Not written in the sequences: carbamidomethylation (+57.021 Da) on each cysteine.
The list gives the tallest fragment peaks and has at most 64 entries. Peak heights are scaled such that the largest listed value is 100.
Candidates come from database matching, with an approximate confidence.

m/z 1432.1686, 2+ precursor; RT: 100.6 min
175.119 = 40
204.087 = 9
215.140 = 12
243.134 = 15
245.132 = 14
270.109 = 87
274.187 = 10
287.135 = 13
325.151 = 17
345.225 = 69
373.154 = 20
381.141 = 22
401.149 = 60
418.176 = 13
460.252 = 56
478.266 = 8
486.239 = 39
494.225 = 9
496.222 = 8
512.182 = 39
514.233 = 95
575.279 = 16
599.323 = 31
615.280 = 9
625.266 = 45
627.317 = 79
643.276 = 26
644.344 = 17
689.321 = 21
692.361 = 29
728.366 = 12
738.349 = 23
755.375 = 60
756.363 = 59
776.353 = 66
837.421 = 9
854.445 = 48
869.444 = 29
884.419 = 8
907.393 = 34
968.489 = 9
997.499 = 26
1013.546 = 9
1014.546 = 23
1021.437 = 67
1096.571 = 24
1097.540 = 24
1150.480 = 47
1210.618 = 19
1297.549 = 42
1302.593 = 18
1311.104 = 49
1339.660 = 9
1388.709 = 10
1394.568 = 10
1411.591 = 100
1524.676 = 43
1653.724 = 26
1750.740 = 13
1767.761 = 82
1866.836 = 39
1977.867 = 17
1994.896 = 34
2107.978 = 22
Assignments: 175.119: y1, 215.140: a2, 243.134: b2, 245.132: int. ML, 270.109: int. PGD, 274.187: y2, 345.225: y3, 401.149: int. PGDM, 460.252: y4, 494.225: b5-H2O, 514.233: int. PGDML, 575.279: y5, 615.280: a6, 625.266: b6-H2O, 627.317: int. PGDMLL, 643.276: b6, 689.321: y6, 728.366: a7, 738.349: b7-H2O, 756.363: b7, 776.353: y7, 869.444: b8, 907.393: y8, 997.499: b9, 1021.437: y9, 1096.571: b10, 1150.480: y10, 1210.618: b11, 1297.549: y11, 1302.593: y23-NH3 2+, 1311.104: y23 2+, 1339.660: b12, 1394.568: y12-NH3, 1411.591: y12, 1524.676: y13, 1653.724: y14, 1750.740: y15-NH3, 1767.761: y15, 1866.836: y16, 1977.867: y17-NH3, 1994.896: y17, 2107.978: y18
Match: IEPGDMLLQVNEINFENMSNDDAVR
P(correct): 0.99
Runners-up: n/a
Monoisotopic mass: 2862.3164 Da; Precursor mass error: +2.2 ppm; Species: Homo sapiens; Observed mass: 2862.323 Da; Order taken from the database: I1-E2, P3-M6

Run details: The specimen is from Homo sapiens. Experimental condition: material: bladder tissue; method: LC-MS/MS, Q Exactive HF. enzyme=trypsin. How were the ions fragmented? By HCD.